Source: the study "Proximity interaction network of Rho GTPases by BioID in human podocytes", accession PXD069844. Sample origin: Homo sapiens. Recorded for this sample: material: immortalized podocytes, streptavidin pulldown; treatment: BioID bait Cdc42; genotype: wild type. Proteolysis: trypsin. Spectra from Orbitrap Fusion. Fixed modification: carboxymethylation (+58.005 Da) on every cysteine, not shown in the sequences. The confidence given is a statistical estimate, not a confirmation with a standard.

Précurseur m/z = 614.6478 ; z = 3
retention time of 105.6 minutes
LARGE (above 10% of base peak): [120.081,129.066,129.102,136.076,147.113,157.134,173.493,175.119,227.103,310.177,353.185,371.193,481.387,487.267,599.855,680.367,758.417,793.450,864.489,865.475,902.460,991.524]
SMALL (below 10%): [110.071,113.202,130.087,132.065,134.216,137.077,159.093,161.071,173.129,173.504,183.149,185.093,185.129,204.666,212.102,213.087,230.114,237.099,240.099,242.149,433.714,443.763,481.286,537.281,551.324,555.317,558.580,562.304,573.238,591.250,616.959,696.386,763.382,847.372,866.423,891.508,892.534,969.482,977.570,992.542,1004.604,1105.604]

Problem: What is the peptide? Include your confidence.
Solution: {"ETYNTQQLALEQLYK": 0.99}

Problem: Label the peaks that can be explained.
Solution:
- 129.10: y1-H2O
- 130.09: y1-NH3
- 136.08: Imm-Y
- 147.11: y1
- 213.09: b2-H2O
- 310.18: y2
- 353.19: internal LEQ-H2O
- 371.19: internal LEQ
- 551.32: y4
- 591.25: b5-H2O
- 680.37: y5
- 793.45: y6
- 847.37: b7-H2O
- 864.49: y7
- 977.57: y8

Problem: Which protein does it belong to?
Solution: Intersectin-2 (ITSN2, Q9NZM3), residues 652 to 666.

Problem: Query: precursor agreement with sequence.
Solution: The computed m/z is 614.6475; the error is therefore +0.5 ppm.

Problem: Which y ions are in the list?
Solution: y1, y2, y4, y5, y6, y7 and y8.